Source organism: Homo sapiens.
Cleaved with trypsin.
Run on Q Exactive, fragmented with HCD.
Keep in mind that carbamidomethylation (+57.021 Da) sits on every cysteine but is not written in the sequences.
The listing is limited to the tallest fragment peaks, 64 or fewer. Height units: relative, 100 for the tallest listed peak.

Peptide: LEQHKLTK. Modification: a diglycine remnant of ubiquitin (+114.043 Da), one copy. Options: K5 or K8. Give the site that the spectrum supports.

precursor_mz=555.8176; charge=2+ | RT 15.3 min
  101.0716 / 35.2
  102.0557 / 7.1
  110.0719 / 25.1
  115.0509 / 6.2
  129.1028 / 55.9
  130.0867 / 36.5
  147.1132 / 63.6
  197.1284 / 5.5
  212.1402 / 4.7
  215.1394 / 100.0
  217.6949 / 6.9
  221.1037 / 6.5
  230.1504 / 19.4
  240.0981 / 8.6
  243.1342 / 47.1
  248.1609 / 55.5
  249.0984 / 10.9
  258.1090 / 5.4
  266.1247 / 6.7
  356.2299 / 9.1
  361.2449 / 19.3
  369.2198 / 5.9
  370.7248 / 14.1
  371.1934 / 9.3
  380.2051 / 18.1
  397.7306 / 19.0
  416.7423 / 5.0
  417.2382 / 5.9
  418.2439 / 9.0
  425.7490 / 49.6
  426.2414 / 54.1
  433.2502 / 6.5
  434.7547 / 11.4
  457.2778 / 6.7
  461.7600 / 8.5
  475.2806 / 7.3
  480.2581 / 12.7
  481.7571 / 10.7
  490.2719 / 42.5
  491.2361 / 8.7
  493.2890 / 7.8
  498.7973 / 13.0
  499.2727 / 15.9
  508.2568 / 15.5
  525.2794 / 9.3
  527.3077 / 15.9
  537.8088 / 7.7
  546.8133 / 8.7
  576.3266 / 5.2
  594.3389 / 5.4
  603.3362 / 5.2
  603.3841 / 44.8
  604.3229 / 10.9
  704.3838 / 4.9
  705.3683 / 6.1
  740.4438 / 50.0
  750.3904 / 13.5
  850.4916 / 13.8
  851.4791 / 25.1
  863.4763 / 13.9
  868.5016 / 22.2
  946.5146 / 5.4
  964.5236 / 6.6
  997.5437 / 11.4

Take y1 at 147.1132, y2 at 248.1609 and y3 at 361.2449: this evidence fits K5 and not K8. Answer: K5 (LEQHK(gg)LTK).

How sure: confident
Identified fragments:
101.0716 immonium Q
102.0557 immonium E
110.0719 immonium H
129.1028 y1-H2O
130.0867 y1-NH3
147.1132 y1
215.1394 a2
230.1504 y2-H2O
240.0981 EQ-H2O internal
243.1342 b2
248.1609 y2
258.1090 EQ internal
266.1247 QH internal
356.2299 K(gg)L internal
361.2449 y3
370.7248 y5++
371.1934 b3
380.2051 HK(gg) internal
425.7490 y6-H2O++
426.2414 y6-NH3++
434.7547 y6++
457.2778 K(gg)LT internal
480.2581 a4
490.2719 y7-H2O++
493.2890 HK(gg)L internal
499.2727 y7++
508.2568 b4
546.8133 parent-H2O++
594.3389 HK(gg)LT internal
603.3841 y4
740.4438 y5
750.3904 b5
850.4916 y6-H2O
851.4791 y6-NH3
863.4763 b6
868.5016 y6
946.5146 b7-H2O
964.5236 b7
997.5437 y7